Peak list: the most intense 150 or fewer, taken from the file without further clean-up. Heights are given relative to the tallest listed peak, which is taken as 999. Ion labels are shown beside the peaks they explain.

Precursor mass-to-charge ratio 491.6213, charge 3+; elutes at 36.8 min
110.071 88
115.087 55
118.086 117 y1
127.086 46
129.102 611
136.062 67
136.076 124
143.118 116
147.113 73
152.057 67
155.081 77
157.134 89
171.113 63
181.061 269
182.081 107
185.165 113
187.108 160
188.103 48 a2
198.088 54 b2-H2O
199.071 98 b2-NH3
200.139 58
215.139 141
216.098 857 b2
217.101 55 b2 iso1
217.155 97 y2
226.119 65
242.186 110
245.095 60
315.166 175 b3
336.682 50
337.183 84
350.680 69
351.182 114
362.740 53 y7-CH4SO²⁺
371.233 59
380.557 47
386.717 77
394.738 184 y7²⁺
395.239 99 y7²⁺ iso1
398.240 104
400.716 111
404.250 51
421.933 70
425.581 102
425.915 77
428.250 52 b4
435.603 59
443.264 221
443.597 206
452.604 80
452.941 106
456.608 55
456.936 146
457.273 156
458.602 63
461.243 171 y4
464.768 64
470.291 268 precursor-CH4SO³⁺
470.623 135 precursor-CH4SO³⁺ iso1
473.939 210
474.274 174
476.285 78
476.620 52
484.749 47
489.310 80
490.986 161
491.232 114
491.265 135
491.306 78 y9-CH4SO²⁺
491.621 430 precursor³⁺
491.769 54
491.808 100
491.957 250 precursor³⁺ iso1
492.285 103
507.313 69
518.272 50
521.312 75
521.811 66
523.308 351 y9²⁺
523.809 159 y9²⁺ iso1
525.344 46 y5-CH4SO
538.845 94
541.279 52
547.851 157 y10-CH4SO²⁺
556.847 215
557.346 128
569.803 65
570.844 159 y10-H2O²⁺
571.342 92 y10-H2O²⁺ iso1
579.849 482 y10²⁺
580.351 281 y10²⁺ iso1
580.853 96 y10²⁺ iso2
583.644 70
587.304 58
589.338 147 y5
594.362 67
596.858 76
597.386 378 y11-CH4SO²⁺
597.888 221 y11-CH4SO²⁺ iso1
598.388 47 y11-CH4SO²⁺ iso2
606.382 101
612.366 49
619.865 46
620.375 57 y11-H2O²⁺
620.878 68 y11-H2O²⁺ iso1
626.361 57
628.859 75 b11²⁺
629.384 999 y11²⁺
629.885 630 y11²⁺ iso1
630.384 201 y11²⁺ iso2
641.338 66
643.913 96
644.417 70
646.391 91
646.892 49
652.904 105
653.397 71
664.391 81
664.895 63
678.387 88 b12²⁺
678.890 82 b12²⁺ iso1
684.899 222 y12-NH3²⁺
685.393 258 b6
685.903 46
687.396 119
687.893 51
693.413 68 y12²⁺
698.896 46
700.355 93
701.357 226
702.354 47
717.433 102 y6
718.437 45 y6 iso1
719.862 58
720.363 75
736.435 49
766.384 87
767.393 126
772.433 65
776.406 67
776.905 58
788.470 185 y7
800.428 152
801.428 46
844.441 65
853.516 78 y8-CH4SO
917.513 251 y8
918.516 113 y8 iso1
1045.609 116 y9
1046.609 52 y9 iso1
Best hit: SQVLKEAKKPM(ox)VV
Confidence: confident
PTMs: oxidation on M11; Theoretical neutral mass: 1471.8432 Da; Bonds covered: 11 of 12; Measured neutral mass: 1471.842 Da; Stretches of unproven order: P10-M11

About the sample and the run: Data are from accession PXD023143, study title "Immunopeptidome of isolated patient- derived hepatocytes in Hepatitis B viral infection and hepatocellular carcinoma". Sample organism: Homo sapiens. Sample details: extract: HLA-I bound peptides (immunoprecipitation). Digestion enzyme: none used. Instrument and fragmentation method: Orbitrap Fusion Lumos, HCD.